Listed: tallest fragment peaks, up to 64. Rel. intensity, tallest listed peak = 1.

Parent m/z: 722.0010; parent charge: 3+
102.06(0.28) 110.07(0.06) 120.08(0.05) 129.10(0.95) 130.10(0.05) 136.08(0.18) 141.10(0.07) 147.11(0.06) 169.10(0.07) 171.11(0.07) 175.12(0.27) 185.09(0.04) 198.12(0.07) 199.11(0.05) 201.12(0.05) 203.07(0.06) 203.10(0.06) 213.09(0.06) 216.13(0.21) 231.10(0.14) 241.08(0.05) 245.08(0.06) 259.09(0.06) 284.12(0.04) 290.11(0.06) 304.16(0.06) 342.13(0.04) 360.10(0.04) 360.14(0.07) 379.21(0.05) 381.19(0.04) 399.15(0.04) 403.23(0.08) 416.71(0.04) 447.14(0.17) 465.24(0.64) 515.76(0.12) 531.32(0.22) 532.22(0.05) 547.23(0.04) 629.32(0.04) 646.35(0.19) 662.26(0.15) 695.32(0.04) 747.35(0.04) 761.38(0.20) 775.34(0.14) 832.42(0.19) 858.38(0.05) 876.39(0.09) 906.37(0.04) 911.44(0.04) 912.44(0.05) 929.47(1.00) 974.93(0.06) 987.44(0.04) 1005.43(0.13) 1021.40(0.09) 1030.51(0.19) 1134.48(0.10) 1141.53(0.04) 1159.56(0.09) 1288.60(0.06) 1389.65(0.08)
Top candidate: SKSDEDITEETPADDKVER
Posterior probability: 0.99
Monoisotopic mass: 2162.9815 Da | Share of listed intensity explained: 76% | Backbone bonds with an ion: 15 of 18 | Protein: 26S proteasome non-ATPase regulatory subunit 1 (Rpn2, Q9V3P6) | Location: 303-321 | Taxon: Drosophila melanogaster | Measured neutral mass: 2162.981 Da | Residues the ladder does not order: S1-K2, S3-E5
Peak assignments:
  175.12 y1
  304.16 y2
  403.23 y3
  531.32 y4
  646.35 y5
  761.38 y6
  381.19 y6++
  832.42 y7
  416.71 y7++
  929.47 y8
  465.24 y8++
  1030.51 y9
  515.76 y9++
  1159.56 y10
  1288.60 y11
  1389.65 y12
  695.32 y12++
  974.93 y17++
  216.13 b2
  547.23 b5
  662.26 b6
  775.34 b7
  876.39 b8
  1005.43 b9
  1134.48 b10
  629.32 y5-NH3
  912.44 y8-NH3
  198.12 b2-H2O
  199.11 b2-NH3
  858.38 b8-H2O
  747.35 a7
  141.10 int(PA-CO)
  169.10 int(PA)
  203.07 int(SD)
  203.10 int(TE-CO)
  213.09 int(TE-H2O)
  231.10 int(TE)
  241.08 int(EE-H2O)
  245.08 int(DE)
  259.09 int(EE)
  284.12 int(PAD)
  342.13 int(TEE-H2O)
  360.10 int(DED)
  360.14 int(TEE)
  399.15 int(PADD)
  447.14 int(SDED)
  102.06 immonium E

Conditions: Taxonomy: Drosophila melanogaster. Digestion enzyme: trypsin. Recorded with HCD fragmentation (instrument: Q Exactive).